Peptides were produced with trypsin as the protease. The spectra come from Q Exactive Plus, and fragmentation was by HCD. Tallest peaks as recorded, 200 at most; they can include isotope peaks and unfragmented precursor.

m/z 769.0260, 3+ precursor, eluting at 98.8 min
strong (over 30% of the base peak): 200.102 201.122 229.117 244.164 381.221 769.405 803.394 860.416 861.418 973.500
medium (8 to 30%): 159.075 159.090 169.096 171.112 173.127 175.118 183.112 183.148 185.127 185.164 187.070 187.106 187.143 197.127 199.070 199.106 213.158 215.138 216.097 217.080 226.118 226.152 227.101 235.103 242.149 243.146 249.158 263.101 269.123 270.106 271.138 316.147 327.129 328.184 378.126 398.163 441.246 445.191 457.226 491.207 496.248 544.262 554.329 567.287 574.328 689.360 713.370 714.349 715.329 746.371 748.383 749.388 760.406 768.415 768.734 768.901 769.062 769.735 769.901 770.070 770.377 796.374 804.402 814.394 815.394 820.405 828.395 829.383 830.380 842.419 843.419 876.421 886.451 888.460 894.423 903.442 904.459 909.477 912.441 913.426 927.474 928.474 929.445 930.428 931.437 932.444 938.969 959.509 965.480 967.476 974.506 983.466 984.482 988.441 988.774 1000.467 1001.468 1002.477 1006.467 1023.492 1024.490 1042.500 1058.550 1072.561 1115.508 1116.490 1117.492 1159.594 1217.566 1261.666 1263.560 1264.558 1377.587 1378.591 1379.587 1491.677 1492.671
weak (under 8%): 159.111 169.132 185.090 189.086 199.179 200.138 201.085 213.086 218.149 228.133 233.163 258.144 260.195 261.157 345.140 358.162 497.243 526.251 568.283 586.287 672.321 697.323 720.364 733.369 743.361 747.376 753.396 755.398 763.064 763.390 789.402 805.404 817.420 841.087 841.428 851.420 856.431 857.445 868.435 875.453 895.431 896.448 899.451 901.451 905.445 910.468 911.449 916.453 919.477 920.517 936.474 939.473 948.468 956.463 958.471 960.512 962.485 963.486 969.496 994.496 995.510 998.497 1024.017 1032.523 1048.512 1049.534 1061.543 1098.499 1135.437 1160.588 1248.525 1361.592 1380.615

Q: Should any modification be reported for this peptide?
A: Yes, the peptide bears deamidation on N19.

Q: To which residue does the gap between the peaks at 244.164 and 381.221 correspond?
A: With a residue mass of 137.059, histidine (H) matches the gap of 137.057.

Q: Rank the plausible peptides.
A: {"AAGASEVEVIDFDATDFAN(deam)HPK": 0.99}

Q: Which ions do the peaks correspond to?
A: 200.102 is b3+ | 216.097 is internal GAS | 226.152 is y2-H2O+ | 243.146 is a4+ | 244.164 is y2+ | 271.138 is b4+ | 316.147 is internal SEV | 328.184 is internal VEV | 345.140 is internal GASE | 358.162 is internal EVE | 378.126 is internal DFD | 381.221 is y3+ | 445.191 is internal SEVE | 457.226 is internal EVEV | 496.248 is y4+ | 567.287 is y5+ | 586.287 is b7+ | 697.323 is b8-H2O+ | 714.349 is y6+ | 715.329 is b8+ | 796.374 is b9-H2O+ | 814.394 is b9+ | 815.394 is b9+ iso1 | 829.383 is y7+ | 830.380 is y7+ iso1 | 909.477 is b10-H2O+ | 927.474 is b10+ | 928.474 is b10+ iso1 | 930.428 is y8+ | 931.437 is y8+ iso1 | 932.444 is y8+ iso2 | 983.466 is y9-H2O+ | 1001.468 is y9+ | 1002.477 is y9+ iso1 | 1042.500 is b11+ | 1116.490 is y10+ | 1117.492 is y10+ iso1 | 1263.560 is y11+ | 1264.558 is y11+ iso1 | 1378.591 is y12+ | 1379.587 is y12+ iso1 | 1491.677 is y13+ | 1492.671 is y13+ iso1

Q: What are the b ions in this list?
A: b3, b4, b7, b8, b9, b10 and b11.

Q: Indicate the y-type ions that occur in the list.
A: y2, y3, y4, y5, y6, y7, y8, y9, y10, y11, y12 and y13.

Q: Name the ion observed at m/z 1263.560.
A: The ion at m/z 1263.560 is y11+, corresponding to the last 11 residues (FDATDFANHPK), charge 1+.